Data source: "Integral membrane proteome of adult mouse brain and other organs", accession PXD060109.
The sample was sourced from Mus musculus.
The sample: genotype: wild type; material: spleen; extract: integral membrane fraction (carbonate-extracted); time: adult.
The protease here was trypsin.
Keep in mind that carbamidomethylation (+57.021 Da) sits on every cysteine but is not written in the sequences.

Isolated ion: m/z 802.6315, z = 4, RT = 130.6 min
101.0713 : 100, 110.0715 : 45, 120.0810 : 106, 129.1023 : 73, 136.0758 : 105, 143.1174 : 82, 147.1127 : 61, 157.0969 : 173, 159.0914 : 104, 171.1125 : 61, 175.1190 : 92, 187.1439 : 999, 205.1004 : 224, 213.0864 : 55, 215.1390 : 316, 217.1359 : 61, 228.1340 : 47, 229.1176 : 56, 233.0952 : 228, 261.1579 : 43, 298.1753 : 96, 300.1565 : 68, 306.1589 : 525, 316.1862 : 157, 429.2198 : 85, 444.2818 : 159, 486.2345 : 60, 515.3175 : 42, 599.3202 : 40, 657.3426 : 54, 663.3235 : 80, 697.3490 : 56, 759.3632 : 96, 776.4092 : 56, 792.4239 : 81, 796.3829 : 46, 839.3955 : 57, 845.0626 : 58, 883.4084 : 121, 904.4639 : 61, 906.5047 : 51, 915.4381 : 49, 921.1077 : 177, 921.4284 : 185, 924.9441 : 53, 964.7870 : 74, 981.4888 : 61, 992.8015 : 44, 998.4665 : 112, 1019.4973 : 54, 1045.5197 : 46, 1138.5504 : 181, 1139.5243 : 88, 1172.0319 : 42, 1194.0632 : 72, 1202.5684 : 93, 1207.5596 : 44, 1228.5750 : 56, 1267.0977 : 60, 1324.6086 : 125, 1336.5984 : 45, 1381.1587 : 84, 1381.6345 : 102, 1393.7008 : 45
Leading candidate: TITMLDEQGEQLNRIEEGMDQINKDMR
Assignment confidence: almost certain, 99%
Elemental formula: C130H219N39O49S3
Monoisotopic mass: 3206.5006 Da
Precursor mass error: -1.2 ppm
Intensity explained: 69%
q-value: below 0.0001
Protein: Synaptosomal-associated protein 23 (Snap23, O09044)
Residues: 41-67
Organism: Mus musculus
Precursor neutral mass: 3206.497 Da
Ion assignments: 175.1190 = y1; 306.1589 = y2; 663.3235 = y5; 776.4092 = y6; 904.4639 = y7; 1019.4973 = y8; 1207.5596 = y10; 1336.5984 = y11; 924.9441 = y15^2; 981.4888 = y16^2; 1045.5197 = y17^2; 697.3490 = y17^3; 1138.5504 = y19^2; 759.3632 = y19^3; 1202.5684 = y20^2; 1267.0977 = y21^2; 845.0626 = y21^3; 1324.6086 = y22^2; 883.4084 = y22^3; 1381.1587 = y23^2; 921.1077 = y23^3; 964.7870 = y24^3; 998.4665 = y25^3; 215.1390 = b2; 316.1862 = b3; 1194.0632 = y20-NH3^2; 298.1753 = b3-H2O; 429.2198 = b4-H2O; 1228.5750 = b11-H2O; 187.1439 = a2; 205.1004 = TM-CO internal; 228.1340 = LN internal; 229.1176 = LD internal; 233.0952 = TM internal; 101.0713 = immonium Q
Probable second peptide in the scan: GLEWIGEINPDSSTINYAPSLK, charge 3, m/z 802.07; its peaks: 147.1127 = y1; 171.1125 = b2; 300.1565 = b3; 444.2818 = y4; 486.2345 = b4; 515.3175 = y5; 599.3202 = b5; 792.4239 = y7